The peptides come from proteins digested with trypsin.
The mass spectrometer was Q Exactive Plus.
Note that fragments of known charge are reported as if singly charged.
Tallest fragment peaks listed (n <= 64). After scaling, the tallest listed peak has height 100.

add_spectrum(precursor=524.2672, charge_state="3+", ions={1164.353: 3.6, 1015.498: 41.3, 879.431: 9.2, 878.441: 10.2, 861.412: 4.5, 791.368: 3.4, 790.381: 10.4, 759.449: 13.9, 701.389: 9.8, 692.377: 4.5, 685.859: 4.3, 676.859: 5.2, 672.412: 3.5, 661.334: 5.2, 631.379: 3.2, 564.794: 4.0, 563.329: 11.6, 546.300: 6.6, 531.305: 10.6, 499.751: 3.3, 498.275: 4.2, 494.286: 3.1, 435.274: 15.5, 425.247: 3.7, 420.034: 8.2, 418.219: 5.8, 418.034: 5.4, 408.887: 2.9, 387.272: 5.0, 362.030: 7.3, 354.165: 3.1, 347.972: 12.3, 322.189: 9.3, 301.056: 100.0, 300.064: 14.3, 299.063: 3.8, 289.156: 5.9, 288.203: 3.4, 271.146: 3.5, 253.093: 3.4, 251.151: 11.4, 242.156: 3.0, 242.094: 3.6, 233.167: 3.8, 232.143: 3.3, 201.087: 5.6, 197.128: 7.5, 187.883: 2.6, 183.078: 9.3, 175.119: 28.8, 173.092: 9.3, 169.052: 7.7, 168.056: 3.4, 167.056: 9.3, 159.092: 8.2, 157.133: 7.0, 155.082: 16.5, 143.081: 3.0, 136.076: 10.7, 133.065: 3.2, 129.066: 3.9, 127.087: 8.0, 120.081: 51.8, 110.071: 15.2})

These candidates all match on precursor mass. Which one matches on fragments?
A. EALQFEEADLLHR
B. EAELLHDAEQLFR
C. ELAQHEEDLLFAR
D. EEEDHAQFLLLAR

B = EAELLHDAEQLFR. b and y ions matched: 3 for A, 11 for B, 1 for C and 1 for D.

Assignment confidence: firm
Peak annotations: 110.07: Imm-H; 120.08: Imm-F; 173.09: a2+; 175.12: y1+; 183.08: b2-H2O+; 201.09: b2+; 251.15: LH internal; 253.09: HD internal; 322.19: y2+; 435.27: y3+; 546.30: y4-NH3+; 563.33: y4+; 564.79: y9++; 676.86: y11-H2O++; 685.86: y11++; 692.38: y5+; 790.38: b7-H2O+; 861.41: b8-H2O+; 878.44: y7+; 879.43: b8+; 1015.50: y8+